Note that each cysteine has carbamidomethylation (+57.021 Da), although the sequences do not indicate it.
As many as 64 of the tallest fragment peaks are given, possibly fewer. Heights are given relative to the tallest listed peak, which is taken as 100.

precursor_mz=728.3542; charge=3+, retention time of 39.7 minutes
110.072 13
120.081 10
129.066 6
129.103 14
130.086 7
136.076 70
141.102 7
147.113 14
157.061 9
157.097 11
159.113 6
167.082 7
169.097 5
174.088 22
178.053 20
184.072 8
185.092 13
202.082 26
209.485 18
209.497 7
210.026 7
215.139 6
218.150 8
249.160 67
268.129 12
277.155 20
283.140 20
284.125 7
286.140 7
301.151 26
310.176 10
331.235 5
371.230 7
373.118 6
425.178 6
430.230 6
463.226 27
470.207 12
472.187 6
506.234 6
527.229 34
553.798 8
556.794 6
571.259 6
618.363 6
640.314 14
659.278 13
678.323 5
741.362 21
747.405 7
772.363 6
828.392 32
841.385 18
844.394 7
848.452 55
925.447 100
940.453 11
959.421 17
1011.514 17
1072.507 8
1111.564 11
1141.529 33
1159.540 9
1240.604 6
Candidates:
- NSVYATHADISVPSTLGCYK | 99%
Molecular formula: C95H147N25O32S
Mass error: +2.0 ppm
Bonds covered: 14 of 19
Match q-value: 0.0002
Fragment ions: Imm-H = 110.072, y1-H2O+ = 129.103, y1-NH3+ = 130.086, Imm-Y = 136.076, y1+ = 147.113, internal PS-CO = 157.097, internal PS-H2O = 167.082, a2+ = 174.088, b2-H2O+ = 184.072, internal PS = 185.092, b2+ = 202.082, internal TL = 215.139, internal PST-H2O = 268.129, b3-H2O+ = 283.140, b3-NH3+ = 284.125, internal PST = 286.140, b3+ = 301.151, y2+ = 310.176, internal THAD = 425.178, y8++ = 463.226, y3+ = 470.207, y4+ = 527.229, y5+ = 640.314, y6+ = 741.362, y7+ = 828.392, b8+ = 844.394, y8+ = 925.447, b9+ = 959.421, b10+ = 1072.507, b11-H2O+ = 1141.529, b11+ = 1159.540, b12-H2O+ = 1240.604

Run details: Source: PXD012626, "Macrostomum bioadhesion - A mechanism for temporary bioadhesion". The sample was obtained from Macrostomum lignano. Conditions of this sample: strain: DV1; material: tail tissue; extract: deglycosylated. The enzyme used for digestion was trypsin. MS instrument: Q Exactive | fragmentation: HCD.